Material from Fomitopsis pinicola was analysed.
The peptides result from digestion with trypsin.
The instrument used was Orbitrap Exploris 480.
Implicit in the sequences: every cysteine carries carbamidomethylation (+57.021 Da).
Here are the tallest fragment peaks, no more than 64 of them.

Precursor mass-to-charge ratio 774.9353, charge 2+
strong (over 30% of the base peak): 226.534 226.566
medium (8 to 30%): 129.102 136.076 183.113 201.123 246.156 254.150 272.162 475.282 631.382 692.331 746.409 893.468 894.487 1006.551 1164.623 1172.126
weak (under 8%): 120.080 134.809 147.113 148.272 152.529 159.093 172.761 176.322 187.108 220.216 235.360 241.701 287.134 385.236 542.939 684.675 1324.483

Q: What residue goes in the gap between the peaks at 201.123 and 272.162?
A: The gap is 71.039, which matches alanine (A), residue mass 71.037.

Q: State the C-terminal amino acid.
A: The residue is lysine (K).

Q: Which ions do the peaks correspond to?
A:
m/z 147.113: y1
m/z 475.282: y4
m/z 631.382: y6
m/z 746.409: y7
m/z 893.468: y8
m/z 1006.551: y9
m/z 1164.623: y11
m/z 201.123: b2
m/z 272.162: b3
m/z 129.102: y1-H2O
m/z 183.113: b2-H2O
m/z 254.150: b3-H2O
m/z 120.080: imm. F

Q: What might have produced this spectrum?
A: VTALGTIFDGVQLSK (0.99)

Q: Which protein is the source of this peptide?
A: Uncharacterized protein (FOMPIDRAFT_1051909, S8DZN0, Fomitopsis schrenkii), residues 1728 to 1742.

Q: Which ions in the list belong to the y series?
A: y1, y4, y6, y7, y8, y9 and y11.